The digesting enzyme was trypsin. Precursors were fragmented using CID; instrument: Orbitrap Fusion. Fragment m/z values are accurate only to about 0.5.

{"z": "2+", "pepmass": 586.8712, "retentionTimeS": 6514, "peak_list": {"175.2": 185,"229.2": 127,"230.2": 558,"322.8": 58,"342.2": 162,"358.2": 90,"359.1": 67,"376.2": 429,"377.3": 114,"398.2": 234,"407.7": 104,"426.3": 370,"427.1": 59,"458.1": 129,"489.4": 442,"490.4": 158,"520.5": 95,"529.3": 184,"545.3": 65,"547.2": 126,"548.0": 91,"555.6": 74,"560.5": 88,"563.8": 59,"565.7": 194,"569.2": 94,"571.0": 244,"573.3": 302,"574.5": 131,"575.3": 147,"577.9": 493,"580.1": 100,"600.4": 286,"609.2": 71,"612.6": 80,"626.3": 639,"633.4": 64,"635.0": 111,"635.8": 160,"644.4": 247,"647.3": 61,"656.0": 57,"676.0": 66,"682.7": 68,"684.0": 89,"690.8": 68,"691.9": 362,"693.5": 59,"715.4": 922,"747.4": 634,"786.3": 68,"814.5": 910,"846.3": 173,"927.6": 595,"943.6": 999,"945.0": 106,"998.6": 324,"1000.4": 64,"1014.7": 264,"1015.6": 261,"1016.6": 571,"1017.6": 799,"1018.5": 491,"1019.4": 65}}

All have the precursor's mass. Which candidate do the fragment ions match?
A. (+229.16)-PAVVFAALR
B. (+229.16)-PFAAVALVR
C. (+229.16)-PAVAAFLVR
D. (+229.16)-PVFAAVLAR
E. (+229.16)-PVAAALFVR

The answer is D. Number of matched b and y ions: 7 for A, 8 for B, 6 for C, 15 for D and 6 for E.

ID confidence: near certain
Fragment assignments:
175.2  y1+
342.2  y3-NH3+
398.2  a2+
426.3  b2+
427.1  b2+ isotope
529.3  y5+
545.3  a3+
573.3  b3+
577.9  parent-H2O++
600.4  y6+
626.3  b4-H2O+
644.4  b4+
715.4  b5+
747.4  y7+
814.5  b6+
927.6  b7+
998.6  b8+